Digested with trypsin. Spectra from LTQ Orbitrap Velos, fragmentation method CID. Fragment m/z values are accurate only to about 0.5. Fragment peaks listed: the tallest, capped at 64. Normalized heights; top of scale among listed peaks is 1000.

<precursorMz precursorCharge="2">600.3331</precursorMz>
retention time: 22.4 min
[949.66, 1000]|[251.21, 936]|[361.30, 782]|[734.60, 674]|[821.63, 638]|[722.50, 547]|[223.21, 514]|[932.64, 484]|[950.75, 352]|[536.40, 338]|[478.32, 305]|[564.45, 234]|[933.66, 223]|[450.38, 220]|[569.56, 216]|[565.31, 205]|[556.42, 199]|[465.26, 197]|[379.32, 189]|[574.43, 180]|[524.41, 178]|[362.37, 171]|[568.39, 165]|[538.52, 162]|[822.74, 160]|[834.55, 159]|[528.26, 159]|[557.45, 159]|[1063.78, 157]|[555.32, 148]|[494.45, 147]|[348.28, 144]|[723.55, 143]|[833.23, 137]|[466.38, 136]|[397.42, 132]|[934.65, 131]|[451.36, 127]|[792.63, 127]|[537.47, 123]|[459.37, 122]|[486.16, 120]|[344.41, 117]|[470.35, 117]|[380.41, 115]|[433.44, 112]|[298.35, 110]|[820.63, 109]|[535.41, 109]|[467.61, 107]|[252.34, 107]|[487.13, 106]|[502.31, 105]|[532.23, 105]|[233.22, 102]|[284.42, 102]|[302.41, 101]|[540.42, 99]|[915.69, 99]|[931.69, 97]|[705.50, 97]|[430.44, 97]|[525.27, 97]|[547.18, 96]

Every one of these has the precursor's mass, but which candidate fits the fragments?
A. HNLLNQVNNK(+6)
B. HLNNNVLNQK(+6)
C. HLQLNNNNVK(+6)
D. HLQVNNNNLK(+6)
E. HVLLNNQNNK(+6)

D, peptide HLQVNNNNLK(+6). Matched b and y fragment ions: 8 for A, 5 for B, 8 for C, 14 for D and 4 for E.

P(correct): 99%
Peaks accounted for: 494.45 (y4+), 722.50 (y6+), 821.63 (y7+), 949.66 (y8+), 251.21 (b2+), 379.32 (b3+), 478.32 (b4+), 820.63 (b7+), 705.50 (y6-NH3+), 233.22 (b2-H2O+), 361.30 (b3-H2O+), 574.43 (b5-H2O+), 223.21 (a2+), 450.38 (a4+), 564.45 (a5+), 723.55 (y6+ iso1), 822.74 (y7+ iso1), 950.75 (y8+ iso1)